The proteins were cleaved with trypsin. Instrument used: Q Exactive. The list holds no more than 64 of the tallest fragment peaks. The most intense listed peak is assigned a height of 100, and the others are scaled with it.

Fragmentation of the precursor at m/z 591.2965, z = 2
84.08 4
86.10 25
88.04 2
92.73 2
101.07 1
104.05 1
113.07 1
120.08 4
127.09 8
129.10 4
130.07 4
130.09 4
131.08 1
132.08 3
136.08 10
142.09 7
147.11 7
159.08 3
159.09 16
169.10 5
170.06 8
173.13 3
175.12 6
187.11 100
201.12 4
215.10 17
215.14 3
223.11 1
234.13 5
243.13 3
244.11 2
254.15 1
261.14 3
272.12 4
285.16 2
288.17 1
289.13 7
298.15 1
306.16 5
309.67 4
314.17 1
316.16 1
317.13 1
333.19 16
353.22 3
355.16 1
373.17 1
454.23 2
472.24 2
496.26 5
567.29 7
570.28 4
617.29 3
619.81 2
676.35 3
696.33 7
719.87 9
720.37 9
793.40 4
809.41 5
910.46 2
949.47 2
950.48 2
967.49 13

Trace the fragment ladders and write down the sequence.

The precursor has m/z 591.2965 and charge 2+, which gives a neutral mass of 1180.578 Da.

The y-ion series, read from the C-terminus, with a start of 19.018 (water plus a proton):
y1 147.11: +128.09 = K
y2 333.19: +186.08 = W
y3 496.26: +163.07 = Y
y4 567.29: +71.03 = A
y5 696.33: +129.04 = E
y6 809.41: +113.08 = L/I
y7 910.46: +101.05 = T
y8 967.49: +57.03 = G
Final y -> MH+: 214.10 = perhaps D + V (order unknown)

The b ladder begins at 1.007 (a proton) and is read from the N-terminus:
b2 215.10: +214.09 = perhaps D + V (order unknown)
b3 272.12: +57.02 = G
b4 373.17: +101.05 = T

Partial sequence: (214.09 Da)GTLEAYWK. Read L as L or I.

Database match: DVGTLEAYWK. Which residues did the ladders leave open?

Gap 214.09 -> DV (214.095)
Its calculated mass is 1180.576 Da, and the precursor gives 1180.578.

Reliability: confident
Fragment annotation: 147.11 = y1, 333.19 = y2, 496.26 = y3, 567.29 = y4, 696.33 = y5, 809.41 = y6, 910.46 = y7, 967.49 = y8, 215.10 = b2, 272.12 = b3, 373.17 = b4, 129.10 = y1-H2O, 130.09 = y1-NH3, 316.16 = y2-NH3, 949.47 = y8-H2O, 355.16 = b4-H2O, 88.04 = a1, 187.11 = a2, 131.08 = internal GT-CO, 159.08 = internal GT, 215.14 = internal TL, 243.13 = internal LE, 314.17 = internal LEA, 84.08 = imm. K-NH3, 86.10 = imm. L/I, 136.08 = imm. Y, 159.09 = imm. W